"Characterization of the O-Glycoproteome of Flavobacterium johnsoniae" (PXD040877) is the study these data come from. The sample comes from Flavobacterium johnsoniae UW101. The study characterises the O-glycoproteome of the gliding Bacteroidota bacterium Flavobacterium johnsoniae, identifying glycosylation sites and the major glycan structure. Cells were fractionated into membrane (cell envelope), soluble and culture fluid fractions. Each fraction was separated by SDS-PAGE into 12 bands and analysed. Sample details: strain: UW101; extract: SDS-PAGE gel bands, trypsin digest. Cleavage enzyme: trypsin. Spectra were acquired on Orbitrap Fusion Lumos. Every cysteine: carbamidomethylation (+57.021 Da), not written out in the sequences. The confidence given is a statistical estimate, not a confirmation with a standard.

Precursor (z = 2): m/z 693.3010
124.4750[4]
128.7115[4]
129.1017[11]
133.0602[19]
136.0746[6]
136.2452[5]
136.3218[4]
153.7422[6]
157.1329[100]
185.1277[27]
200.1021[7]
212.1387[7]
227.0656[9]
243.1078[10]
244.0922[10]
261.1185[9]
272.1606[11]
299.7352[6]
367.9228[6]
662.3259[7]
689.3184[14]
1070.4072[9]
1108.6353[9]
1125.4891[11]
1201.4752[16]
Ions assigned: 157.1329 -> a2 | 185.1277 -> b2 | 133.0602 -> y1 | 1201.4752 -> y10 | 689.3184 -> y6 | 1125.4891 -> b10 | 272.1606 -> b3 | 244.0922 -> y2-NH3 | 243.1078 -> y2-H2O | 261.1185 -> y2 | 200.1021 -> internal AQ | 136.0746 -> immonium Y
Plausible peptides:
1. AISDYM[Oxidation]KDNAQN, 0.85
2. anything else, 0.15
Calculated monoisotopic mass: 1384.5929 Da
Matched intensity: 73%
Bonds covered: 5 of 11
Peptide ends: one end was not made by the enzyme